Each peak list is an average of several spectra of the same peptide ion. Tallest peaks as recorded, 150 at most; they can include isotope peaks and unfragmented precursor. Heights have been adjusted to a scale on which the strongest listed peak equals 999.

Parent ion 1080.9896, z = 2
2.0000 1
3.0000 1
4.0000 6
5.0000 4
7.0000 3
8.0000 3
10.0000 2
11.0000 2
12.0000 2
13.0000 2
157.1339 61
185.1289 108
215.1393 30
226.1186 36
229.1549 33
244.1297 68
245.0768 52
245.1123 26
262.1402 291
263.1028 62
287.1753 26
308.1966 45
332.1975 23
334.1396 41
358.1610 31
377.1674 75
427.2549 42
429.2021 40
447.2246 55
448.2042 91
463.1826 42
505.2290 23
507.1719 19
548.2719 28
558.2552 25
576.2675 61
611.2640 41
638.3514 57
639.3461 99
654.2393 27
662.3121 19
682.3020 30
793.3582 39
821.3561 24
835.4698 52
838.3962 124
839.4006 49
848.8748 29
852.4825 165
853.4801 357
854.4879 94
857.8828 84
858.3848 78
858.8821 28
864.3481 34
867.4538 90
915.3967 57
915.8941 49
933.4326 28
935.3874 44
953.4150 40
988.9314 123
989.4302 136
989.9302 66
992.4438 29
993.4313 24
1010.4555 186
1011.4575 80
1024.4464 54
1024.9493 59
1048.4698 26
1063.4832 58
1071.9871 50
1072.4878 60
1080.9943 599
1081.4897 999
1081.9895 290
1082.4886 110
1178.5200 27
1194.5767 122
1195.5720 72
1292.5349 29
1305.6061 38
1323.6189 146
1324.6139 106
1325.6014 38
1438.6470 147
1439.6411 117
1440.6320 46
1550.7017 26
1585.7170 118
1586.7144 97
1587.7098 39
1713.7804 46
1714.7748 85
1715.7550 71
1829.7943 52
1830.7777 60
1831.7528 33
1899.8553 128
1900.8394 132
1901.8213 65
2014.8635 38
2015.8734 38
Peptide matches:
- LAFDEFDELAGDRAYADDK, 99%
Modified residues: none; Intensity explained: 76%; Organism: Escherichia coli; Order taken from the database: L9-A10, G11-R13
Fragment assignments: prec(2+)+i 1081.4897, prec(2+) 1080.9943, y_2 262.1402, prec(2+)+2i 1081.9895, y_9 1010.4555, y_13 1438.6470, y_17(2+)+i 989.4302, b_17+i 1900.8394, b_17 1899.8553, y_17(2+) 988.9314, y_11 1194.5767, y_14 1585.7170, y_13+i 1439.6411, prec(2+)+3i 1082.4886, b_2 185.1289, y_14+i 1586.7144, y_4 448.2042, b_15+i 1714.7748, y_15(2+) 857.8828, y_9+i 1011.4575, y_15(2+)+i 858.3848, y_3 377.1674, y_11+i 1195.5720, b_15+2i 1715.7550, y_2-18 244.1297, y_17(2+)+2i 989.9302, b_17+2i 1901.8213, FD internal 263.1028, a_2 157.1339, b_5 576.2675, y_16+i 1830.7777, prec-18(2+)+i 1072.4878, y_18(2+)+i 1024.9493, y_10-18 1063.4832, y_16(2+) 915.3967, b_4 447.2246, y_18(2+) 1024.4464, DE internal 245.0768, y_16 1829.7943, prec-18(2+) 1071.9871, y_16(2+)+i 915.8941, b_15 1713.7804, y_13+2i 1440.6320, AFDE internal 463.1826, y_5 611.2640, AFD internal 334.1396, DELA internal 429.2021, y_14(2+) 793.3582, y_14+2i 1587.7098, b_18+i 2015.8734, b_18 2014.8635, y_16+2i 1831.7528, DEL internal 358.1610, y_6 682.3020, y_9-18 992.4438, b_15-17(2+) 848.8748, y_15(2+)+2i 858.8821, a_5 548.2719, y_2-17 245.1123, b_14 1550.7017, b_5-18 558.2552, y_9-17 993.4313, FDEL internal 505.2290, b_3 332.1975, y_12(2+) 662.3121, DEFD internal 507.1719

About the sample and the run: Taxonomy: Escherichia coli. Peptide fragmentation: HCD.